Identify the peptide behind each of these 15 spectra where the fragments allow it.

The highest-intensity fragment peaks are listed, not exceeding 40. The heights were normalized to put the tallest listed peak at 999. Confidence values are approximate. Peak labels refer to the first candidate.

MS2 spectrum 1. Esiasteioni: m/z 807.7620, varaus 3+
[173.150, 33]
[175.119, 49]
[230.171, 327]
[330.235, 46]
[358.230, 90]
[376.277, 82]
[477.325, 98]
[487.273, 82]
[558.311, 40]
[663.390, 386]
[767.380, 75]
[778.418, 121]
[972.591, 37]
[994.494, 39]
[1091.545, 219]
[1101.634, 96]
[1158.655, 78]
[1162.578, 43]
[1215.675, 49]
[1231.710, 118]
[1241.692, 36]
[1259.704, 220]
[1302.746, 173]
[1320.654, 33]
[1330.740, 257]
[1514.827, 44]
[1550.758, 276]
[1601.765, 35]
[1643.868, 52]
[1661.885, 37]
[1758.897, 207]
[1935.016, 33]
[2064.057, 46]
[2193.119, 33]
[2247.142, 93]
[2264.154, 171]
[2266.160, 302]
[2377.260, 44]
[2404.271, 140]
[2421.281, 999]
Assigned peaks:
230.171 tag ion
330.235 a1+
358.230 b1+
376.277 y1+
477.325 y2+
487.273 b2+
558.311 b3+
663.390 y4+
778.418 y5+
972.591 b5+
994.494 y7+
1091.545 y8+
1101.634 b6+
1158.655 b7+
1162.578 y9+
1231.710 a8+
1241.692 b8-H2O+
1259.704 b8+
1302.746 a9+
1320.654 y11+
1330.740 b9+
1514.827 b11+
1643.868 b12+
1758.897 b13+
1935.016 y15+
2064.057 y16+
2421.281 p+
Best hit: (+229.16)-QEAGK(+229.16)EGTAPSEN(+0.98)GETK(+229.16)
ID confidence: near certain, 99%
Runners-up: none
PTMs: a TMT 6/10/11-plex tag on the N-terminus, a TMT 6/10/11-plex tag on K5, deamidation on N13 and a TMT 6/10/11-plex tag on K17
Formula: C93[13C]12H172N23[15N]3O38
Monoisotopic mass: 2420.2639 Da
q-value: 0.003
Source protein: High mobility group nucleosome-binding domain-containing protein 3 (HMGN3, Q15651)
Protein positions: 68-84

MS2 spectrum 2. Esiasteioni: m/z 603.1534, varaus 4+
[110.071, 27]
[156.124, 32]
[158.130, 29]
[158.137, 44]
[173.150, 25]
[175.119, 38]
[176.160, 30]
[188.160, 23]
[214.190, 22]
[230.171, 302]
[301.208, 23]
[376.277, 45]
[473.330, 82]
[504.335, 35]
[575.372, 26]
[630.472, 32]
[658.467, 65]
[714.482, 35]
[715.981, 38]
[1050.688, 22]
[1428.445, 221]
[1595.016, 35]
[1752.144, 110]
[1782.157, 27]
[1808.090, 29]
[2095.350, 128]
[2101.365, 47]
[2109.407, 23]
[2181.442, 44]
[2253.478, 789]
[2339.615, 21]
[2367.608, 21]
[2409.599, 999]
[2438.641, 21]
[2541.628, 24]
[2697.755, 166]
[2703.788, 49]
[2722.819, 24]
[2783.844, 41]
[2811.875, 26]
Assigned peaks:
230.171 tag ion
301.208 b1+
376.277 y1+
473.330 y2+
630.472 a2+
658.467 b2+
1752.144 y10+
2109.407 y11+
2409.599 p+
Best hit: (+229.16)-AK(+229.16)PPAK(+229.16)VEAK(+229.16)PK(+229.16)
ID confidence: likely, 75%
Runners-up: none

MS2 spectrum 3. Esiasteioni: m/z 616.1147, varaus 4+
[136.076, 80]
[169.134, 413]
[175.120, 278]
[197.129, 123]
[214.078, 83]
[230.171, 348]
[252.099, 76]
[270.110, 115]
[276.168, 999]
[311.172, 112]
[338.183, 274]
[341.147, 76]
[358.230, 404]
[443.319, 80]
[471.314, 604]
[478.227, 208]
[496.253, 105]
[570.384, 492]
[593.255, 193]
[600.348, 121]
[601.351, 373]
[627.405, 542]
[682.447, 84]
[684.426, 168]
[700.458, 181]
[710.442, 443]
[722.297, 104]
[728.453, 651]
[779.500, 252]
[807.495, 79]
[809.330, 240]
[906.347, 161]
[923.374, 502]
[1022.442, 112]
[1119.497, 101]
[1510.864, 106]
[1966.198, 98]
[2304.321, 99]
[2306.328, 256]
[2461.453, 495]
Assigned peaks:
136.076 immonium Y
175.120 y1+
230.171 tag ion
338.183 y2+
496.253 y4+
1966.198 b11+
2461.453 p+
Best hit: (+229.16)-IK(+229.16)AK(+100.02)PVNSK(+229.16)PDSAYR
ID confidence: long shot, 25%
Runners-up: none

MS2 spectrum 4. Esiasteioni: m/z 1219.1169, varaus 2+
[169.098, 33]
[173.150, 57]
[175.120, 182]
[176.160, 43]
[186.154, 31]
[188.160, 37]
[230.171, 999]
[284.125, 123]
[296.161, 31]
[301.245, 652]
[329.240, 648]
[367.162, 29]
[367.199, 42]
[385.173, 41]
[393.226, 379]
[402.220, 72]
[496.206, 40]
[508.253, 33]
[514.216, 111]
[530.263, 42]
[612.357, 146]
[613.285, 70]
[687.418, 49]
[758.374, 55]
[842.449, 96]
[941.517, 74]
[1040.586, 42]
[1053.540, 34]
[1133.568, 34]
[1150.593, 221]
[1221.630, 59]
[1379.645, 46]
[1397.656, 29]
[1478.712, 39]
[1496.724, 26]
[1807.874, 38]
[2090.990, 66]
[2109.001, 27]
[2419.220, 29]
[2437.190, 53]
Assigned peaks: no assignments
Best hit: no confident match

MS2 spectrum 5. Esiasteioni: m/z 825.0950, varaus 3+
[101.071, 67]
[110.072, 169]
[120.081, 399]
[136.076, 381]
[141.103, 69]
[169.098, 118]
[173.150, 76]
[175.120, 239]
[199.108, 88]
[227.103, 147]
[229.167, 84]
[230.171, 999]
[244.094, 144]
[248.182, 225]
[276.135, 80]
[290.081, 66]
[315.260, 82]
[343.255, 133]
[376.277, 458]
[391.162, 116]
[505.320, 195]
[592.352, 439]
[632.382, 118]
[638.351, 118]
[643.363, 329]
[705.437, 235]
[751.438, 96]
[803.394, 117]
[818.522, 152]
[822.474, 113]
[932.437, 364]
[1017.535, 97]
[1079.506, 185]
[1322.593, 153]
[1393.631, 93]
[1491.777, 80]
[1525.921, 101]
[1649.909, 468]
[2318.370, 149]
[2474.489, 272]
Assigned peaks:
101.071 immonium Q
120.081 immonium F
136.076 immonium Y
230.171 tag ion
244.094 int QD
276.135 int FQ
290.081 int C(+57.02)E
376.277 y1+
391.162 int FQD
505.320 y2+
592.352 y3+
643.363 b3+
705.437 y4+
803.394 b4+
818.522 y5+
932.437 b5+
1079.506 b6+
1322.593 b8+
1393.631 b9+
Best hit: (+229.16)-GQK(+100.02)C(+57.02)EFQDAYVLLSEK(+229.16)
ID confidence: very likely, 90%
Runners-up: none
PTMs: a TMT 6/10/11-plex tag on the N-terminus, succinylation on K3, carbamidomethylation on C4 and a TMT 6/10/11-plex tag on K16
Formula: C104[13C]8H175N23[15N]2O35S
Monoisotopic mass: 2472.2612 Da
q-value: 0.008
Source protein: 60 kDa heat shock protein, mitochondrial (HSPD1, P10809)
Protein positions: 234-249

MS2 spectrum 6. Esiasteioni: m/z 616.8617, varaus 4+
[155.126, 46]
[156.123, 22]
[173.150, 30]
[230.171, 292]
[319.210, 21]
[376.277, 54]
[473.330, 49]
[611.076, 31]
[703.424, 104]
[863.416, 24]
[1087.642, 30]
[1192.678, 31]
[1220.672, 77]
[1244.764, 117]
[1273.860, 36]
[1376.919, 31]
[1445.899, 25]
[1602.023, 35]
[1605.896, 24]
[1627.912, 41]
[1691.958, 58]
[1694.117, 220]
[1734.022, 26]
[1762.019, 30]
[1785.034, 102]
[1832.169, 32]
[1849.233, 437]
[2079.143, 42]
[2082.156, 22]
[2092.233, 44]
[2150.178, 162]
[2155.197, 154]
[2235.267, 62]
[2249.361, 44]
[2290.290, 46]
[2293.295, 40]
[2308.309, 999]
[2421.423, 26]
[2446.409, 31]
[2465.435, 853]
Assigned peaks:
230.171 tag ion
376.277 y1+
703.424 y4+
863.416 b5+
1192.678 a6+
1220.672 b6+
1244.764 y7+
1602.023 y8+
1734.022 a9+
1762.019 b9+
Best hit: SEC(+57.02)K(+229.16)EK(+229.16)PSK(+229.16)PTEK(+229.16)
ID confidence: likely, 75%
Runners-up: none

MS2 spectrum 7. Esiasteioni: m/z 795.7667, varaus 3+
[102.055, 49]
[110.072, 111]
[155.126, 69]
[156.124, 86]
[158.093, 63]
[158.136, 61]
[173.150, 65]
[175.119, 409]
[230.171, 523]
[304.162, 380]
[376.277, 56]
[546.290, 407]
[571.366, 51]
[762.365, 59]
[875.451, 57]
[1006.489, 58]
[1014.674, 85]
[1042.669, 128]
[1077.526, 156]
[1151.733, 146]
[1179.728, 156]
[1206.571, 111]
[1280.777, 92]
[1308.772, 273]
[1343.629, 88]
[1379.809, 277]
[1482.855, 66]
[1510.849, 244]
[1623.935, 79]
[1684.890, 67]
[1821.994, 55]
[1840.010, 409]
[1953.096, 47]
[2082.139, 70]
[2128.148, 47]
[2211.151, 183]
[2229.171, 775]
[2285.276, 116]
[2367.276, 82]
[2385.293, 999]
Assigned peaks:
102.055 immonium E
110.072 immonium H
158.093 y1-NH3+
175.119 y1+
230.171 tag ion
304.162 y2+
546.290 y4+
571.366 b2+
762.365 y6+
875.451 y7+
1006.489 y8+
1014.674 a4+
1042.669 b4+
1077.526 y9+
1151.733 a5+
1179.728 b5+
1206.571 y10+
1280.777 a6+
1308.772 b6+
1343.629 y11+
1379.809 b7+
1482.855 a8+
1510.849 b8+
1623.935 b9+
1821.994 b11-H2O+
1840.010 b11+
1953.096 b12+
2082.139 b13+
2385.293 p+
Best hit: (+229.16)-LK(+100.02)NK(+229.16)HEAMITDLEER
ID confidence: very likely, 90%
Runners-up: none
PTMs: a TMT 6/10/11-plex tag on the N-terminus, succinylation on K2 and a TMT 6/10/11-plex tag on K4
Formula: C97[13C]8H175N25[15N]2O33S
Monoisotopic mass: 2384.2775 Da
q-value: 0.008
Source protein: Myosin-9 (MYH9, P35579)
Protein positions: 1021-1035

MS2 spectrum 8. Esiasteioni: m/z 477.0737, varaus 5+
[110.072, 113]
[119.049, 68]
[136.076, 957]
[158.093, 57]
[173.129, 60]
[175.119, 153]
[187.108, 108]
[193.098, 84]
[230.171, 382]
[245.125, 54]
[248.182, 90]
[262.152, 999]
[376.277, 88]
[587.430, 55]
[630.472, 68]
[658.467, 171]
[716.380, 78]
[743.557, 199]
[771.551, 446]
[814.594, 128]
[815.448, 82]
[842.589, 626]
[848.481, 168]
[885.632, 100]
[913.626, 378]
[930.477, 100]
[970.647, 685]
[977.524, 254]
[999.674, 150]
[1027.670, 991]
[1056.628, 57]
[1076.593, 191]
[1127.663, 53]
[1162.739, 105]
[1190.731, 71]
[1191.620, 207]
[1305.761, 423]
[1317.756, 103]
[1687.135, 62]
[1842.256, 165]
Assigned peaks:
136.076 immonium Y
158.093 y1-NH3+
175.119 y1+
230.171 tag ion
245.125 y2-NH3+
262.152 y2+
587.430 b1+
630.472 a2+
658.467 b2+
716.380 int EK(+229.16)NN(+0.98)
743.557 a3+
771.551 b3+
814.594 a4+
842.589 b4+
848.481 y5+
885.632 a5+
913.626 b5+
970.647 b6+
977.524 y6+
999.674 a7+
1027.670 b7+
1076.593 y7+
1162.739 a8+
1190.731 b8+
1191.620 y8+
1305.761 b9+
Best hit: (+229.16)-K(+229.16)ALAAGGYDVEK(+229.16)NN(+0.98)SR
ID confidence: very likely, 95%
Runners-up: none
PTMs: a TMT 6/10/11-plex tag on the N-terminus, a TMT 6/10/11-plex tag on K1, a TMT 6/10/11-plex tag on K12 and deamidation on N14
Formula: C95[13C]12H176N25[15N]3O32
Monoisotopic mass: 2380.3319 Da
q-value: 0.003
Source protein: Histone H1.5 (H1-5, P16401)
Protein positions: 67-82

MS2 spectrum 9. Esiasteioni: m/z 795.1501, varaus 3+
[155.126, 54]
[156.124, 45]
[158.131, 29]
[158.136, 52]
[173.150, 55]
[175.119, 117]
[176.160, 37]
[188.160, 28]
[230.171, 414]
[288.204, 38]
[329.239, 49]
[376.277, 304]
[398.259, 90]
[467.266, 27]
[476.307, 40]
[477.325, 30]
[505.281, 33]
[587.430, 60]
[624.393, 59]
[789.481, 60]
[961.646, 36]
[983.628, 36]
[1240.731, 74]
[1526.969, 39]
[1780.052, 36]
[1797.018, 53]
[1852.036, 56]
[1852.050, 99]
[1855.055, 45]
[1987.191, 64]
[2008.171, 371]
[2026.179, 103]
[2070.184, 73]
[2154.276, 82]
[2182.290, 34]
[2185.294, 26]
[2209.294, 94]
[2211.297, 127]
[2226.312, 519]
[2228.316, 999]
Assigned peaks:
230.171 tag ion
376.277 y1+
587.430 b1+
789.481 p-NH3+++
961.646 y4+
1780.052 b9+
1797.018 y11+
2008.171 b11+
Best hit: (+229.16)-K(+229.16)LNVTEQEK(+229.16)IDK(+229.16) with a sodium ion in place of a proton (+21.982 Da); the site is not settled
ID confidence: toss-up, 40%
Runners-up: none

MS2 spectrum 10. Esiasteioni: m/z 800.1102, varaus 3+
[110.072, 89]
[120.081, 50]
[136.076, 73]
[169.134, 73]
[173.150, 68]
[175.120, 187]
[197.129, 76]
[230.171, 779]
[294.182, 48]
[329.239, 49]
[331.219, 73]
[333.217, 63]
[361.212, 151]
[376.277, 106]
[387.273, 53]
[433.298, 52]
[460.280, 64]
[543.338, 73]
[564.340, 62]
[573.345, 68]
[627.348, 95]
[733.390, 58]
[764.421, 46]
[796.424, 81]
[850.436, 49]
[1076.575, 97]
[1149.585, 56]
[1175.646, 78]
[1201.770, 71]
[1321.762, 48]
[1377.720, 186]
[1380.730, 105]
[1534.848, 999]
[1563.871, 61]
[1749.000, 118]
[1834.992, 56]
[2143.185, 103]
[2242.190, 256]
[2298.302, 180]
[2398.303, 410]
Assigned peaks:
120.081 immonium F
230.171 tag ion
331.219 b1+
376.277 y1+
433.298 y2+
564.340 y3+
573.345 b3+
764.421 y5+
1321.762 y8+
1563.871 b8+
1834.992 b11+
Best hit: (+229.16)-TIEK(+100.02)FEK(+229.16)EAAEMGK(+229.16)
ID confidence: long shot, 35%
Runners-up: none

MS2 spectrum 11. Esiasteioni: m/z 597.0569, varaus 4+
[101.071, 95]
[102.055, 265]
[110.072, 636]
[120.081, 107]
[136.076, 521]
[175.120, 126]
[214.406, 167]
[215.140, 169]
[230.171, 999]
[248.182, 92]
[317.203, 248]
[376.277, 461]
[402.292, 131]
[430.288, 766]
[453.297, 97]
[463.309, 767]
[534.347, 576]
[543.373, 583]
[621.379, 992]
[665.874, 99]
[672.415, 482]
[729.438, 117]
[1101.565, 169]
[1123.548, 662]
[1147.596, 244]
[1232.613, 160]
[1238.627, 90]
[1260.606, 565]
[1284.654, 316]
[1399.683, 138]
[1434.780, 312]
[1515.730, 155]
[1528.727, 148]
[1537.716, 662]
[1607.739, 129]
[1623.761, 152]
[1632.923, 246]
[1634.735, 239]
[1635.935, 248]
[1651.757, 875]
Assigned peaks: no assignments
Best hit: no reliable match

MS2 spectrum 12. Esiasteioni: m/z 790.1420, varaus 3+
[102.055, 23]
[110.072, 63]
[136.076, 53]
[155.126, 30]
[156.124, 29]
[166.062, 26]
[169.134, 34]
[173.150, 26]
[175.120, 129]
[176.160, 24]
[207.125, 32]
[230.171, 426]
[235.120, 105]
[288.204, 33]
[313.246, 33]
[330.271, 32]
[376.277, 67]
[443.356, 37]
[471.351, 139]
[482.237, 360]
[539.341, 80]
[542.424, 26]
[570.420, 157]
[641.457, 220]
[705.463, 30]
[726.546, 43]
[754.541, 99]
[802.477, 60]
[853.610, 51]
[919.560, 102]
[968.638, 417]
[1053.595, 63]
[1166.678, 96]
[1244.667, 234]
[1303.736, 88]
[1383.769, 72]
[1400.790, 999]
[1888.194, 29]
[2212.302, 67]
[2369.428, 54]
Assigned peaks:
110.072 immonium H
136.076 immonium Y
175.120 y1+
207.125 int PH-CO
230.171 tag ion
235.120 int PH
330.271 a1+
443.356 a2+
471.351 b2+
482.237 y4+
542.424 a3+
570.420 b3+
641.457 b4+
705.463 int PHIK(+229.16)
726.546 a5+
754.541 b5+
853.610 b6+
919.560 int PHIK(+229.16)VD
968.638 b7+
1053.595 y7+
1166.678 y8+
1303.736 y9+
1383.769 y10-NH3+
1400.790 y10+
Best hit: K(+229.16)LVAIVDPHIK(+229.16)VDSGYR
ID confidence: toss-up, 55%
Runners-up: (+229.16)-KLVAIVDPHIK(+229.16)VDSGYR (toss-up, 45%)
Source protein: Neutral alpha-glucosidase AB (GANAB, Q14697)
Protein positions: 462-478

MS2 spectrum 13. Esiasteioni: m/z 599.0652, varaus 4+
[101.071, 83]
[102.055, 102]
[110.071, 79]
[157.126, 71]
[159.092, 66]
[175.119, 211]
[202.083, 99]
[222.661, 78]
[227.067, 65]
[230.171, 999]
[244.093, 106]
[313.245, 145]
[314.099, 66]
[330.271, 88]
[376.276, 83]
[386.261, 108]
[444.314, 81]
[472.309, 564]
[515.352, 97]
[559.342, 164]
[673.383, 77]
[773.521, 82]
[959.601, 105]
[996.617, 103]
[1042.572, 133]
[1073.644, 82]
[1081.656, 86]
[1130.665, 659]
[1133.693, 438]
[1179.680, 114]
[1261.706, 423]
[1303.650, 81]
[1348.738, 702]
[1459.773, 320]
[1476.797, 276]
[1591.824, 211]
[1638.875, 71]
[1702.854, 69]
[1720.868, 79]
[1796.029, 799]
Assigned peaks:
101.071 immonium Q
102.055 immonium E
159.092 immonium W
175.119 y1+
202.083 int SN
230.171 tag ion
244.093 int NE
444.314 a2+
472.309 b2+
515.352 y2-NH3+
559.342 b3+
673.383 b4+
773.521 y4+
959.601 y5+
1073.644 y6+
1130.665 y7+
1261.706 y8+
1348.738 y9+
1459.773 y10-NH3+
1476.797 y10+
1591.824 y11+
1702.854 y12-H2O+
1720.868 y12+
Best hit: NK(+229.16)SNEDQSMGNWQIK(+229.16)R
ID confidence: near certain, 98%
Runners-up: none
PTMs: a TMT 6/10/11-plex tag on K2 and a TMT 6/10/11-plex tag on K15
Formula: C95[13C]8H167N29[15N]2O32S
Monoisotopic mass: 2392.2323 Da
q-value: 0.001
Source protein: Prelamin-A/C (LMNA, P02545)
Protein positions: 456-471

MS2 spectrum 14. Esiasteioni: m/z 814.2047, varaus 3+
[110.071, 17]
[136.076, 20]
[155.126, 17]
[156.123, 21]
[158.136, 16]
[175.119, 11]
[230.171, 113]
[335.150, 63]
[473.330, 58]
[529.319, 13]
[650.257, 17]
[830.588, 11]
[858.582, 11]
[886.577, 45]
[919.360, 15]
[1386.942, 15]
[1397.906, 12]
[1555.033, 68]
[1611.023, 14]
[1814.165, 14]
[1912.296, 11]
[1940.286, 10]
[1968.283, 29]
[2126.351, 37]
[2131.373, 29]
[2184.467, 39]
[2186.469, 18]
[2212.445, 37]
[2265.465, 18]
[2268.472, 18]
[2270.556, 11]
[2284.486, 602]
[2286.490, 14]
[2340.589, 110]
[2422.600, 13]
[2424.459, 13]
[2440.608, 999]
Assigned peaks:
230.171 tag ion
473.330 y2+
529.319 b2+
830.588 y3+
858.582 a3+
886.577 b3+
1386.942 y7+
1555.033 y9+
1611.023 b9+
1912.296 y10+
1940.286 a10+
1968.283 b10+
2440.608 p+
Best hit: (+229.16)-AK(+100.02)K(+229.16)PAGAAK(+229.16)K(+229.16)PK(+229.16)
ID confidence: toss-up, 40%
Runners-up: none

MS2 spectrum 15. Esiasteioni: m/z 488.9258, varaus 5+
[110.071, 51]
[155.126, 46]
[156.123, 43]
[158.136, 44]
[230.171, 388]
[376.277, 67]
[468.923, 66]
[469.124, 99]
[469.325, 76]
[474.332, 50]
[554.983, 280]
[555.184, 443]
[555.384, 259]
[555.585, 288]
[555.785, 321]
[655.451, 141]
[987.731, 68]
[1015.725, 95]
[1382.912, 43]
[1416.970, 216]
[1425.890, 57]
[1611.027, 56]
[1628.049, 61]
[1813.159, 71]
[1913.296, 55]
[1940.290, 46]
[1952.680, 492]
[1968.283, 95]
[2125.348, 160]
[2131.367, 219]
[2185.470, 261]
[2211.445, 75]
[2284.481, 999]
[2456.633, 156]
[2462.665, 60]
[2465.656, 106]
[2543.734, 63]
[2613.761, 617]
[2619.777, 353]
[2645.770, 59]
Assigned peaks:
230.171 tag ion
376.277 y1+
987.731 a3+
1015.725 b3+
1382.912 b8+
1425.890 y9+
1611.027 b9+
1940.290 a10+
1968.283 b10+
Best hit: (+229.16)-AK(+229.16)K(+229.16)PAGAAK(+100.02)K(+229.16)PK(+229.16)
ID confidence: toss-up, 40%
Runners-up: none

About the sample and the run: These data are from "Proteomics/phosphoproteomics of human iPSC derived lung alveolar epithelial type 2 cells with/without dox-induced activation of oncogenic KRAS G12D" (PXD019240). The sample comes from Homo sapiens. Proteins were subjected to digestion with trypsin. Instrument for these spectra: Q Exactive HF-X. Charge deconvolution was applied to those fragments whose charge was readable.